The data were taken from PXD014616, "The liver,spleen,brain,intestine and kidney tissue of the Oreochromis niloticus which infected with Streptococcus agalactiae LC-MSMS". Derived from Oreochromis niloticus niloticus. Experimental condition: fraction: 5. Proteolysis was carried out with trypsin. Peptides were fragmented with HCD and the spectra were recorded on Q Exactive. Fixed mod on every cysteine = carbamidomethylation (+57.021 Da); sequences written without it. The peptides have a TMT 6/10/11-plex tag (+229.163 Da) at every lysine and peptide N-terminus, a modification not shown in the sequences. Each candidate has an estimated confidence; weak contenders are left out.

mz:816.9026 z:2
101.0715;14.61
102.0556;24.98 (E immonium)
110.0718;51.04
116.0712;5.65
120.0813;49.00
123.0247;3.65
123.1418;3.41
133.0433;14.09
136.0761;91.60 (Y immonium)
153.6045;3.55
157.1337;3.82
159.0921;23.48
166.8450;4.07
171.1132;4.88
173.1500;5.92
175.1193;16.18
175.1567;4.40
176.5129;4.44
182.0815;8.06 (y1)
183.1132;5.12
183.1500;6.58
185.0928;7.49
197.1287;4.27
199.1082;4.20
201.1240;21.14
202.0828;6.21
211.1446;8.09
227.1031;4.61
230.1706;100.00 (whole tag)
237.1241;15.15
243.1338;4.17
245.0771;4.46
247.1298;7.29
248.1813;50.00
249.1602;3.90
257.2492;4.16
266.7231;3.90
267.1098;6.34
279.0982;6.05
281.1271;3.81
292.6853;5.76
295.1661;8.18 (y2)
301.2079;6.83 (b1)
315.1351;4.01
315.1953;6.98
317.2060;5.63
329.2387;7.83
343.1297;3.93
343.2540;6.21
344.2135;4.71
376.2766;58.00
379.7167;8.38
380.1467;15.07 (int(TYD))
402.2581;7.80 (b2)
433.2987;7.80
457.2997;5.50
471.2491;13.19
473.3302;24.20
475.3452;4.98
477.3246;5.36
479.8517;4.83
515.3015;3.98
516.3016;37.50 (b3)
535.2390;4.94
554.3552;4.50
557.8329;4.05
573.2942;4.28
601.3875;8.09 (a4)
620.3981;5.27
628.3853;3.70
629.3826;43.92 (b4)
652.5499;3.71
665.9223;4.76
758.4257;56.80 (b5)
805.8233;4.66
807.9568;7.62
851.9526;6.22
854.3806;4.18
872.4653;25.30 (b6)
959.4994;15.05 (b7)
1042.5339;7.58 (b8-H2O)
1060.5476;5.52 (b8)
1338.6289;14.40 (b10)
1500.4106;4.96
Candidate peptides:
1. ATNLENSTYDLY, very high, 99%
Molecular formula: C69[13C]4H110N15[15N]O26
Calculated monoisotopic mass: 1631.7882 Da
Mass error: +1.5 ppm
Cleavages seen: 10 of 11
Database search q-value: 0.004
Protein match: Coatomer subunit alpha (COPA, I3KDA2)
Organism: Oreochromis niloticus
Neutral mass: 1631.791 Da
Peptide ends: one end was not made by the enzyme